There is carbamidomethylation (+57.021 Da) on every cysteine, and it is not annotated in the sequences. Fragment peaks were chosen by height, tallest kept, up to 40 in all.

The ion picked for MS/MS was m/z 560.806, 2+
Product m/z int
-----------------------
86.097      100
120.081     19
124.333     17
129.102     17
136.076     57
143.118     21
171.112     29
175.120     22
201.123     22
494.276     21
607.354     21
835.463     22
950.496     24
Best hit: VADDLLATFR [0.99]
Modifications: none | Calculated monoisotopic mass: 1119.5924 Da | Precursor neutral mass: 1119.597 Da | Stretches of unproven order: V1-A2, D4-L5, A7-F9
Peaks accounted for: 86.097: imm. L/I | 120.081: imm. F | 143.118: a2 | 171.112: b2 | 175.120: y1 | 494.276: y4 | 607.354: y5 | 835.463: y7 | 950.496: y8

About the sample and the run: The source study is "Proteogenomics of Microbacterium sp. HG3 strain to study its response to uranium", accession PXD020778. Sample: Microbacterium sp. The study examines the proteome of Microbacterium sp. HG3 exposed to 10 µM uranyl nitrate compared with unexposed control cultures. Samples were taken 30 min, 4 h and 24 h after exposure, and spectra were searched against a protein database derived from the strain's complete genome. Enzyme: trypsin. Measurements were performed with Q Exactive HF as the instrument.